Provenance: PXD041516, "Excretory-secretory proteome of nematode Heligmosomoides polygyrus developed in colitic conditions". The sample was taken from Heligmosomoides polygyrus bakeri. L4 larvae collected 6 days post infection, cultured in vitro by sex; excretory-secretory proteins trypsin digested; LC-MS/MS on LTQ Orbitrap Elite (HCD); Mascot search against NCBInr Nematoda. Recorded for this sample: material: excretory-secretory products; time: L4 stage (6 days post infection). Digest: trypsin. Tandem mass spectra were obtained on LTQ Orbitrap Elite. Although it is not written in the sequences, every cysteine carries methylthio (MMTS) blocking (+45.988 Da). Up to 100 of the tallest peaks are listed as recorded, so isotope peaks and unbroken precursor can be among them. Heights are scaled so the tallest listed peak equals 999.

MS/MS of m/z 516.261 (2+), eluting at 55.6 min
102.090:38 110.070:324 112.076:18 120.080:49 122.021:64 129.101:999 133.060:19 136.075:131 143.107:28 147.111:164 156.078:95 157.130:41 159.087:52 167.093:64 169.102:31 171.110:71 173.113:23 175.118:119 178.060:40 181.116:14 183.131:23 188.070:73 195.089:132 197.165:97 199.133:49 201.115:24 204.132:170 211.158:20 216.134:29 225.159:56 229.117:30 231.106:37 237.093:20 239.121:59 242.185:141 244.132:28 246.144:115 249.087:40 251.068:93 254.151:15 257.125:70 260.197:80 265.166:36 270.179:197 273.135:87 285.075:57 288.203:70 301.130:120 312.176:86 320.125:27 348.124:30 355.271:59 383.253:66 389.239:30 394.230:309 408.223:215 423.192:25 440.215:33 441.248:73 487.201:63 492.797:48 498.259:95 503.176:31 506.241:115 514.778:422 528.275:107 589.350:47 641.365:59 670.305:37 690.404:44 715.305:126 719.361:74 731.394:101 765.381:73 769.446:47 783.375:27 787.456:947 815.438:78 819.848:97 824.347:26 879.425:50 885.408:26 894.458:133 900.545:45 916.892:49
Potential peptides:
- HYEGVELGK, probability 0.80
Fragment ions: imm. H at 110.070, y1-H2O at 129.101, imm. Y at 136.075, y1 at 147.111, y2 at 204.132, a2 at 273.135, b2 at 301.130, b6 at 715.305, y7 at 731.394, b8 at 885.408, y8 at 894.458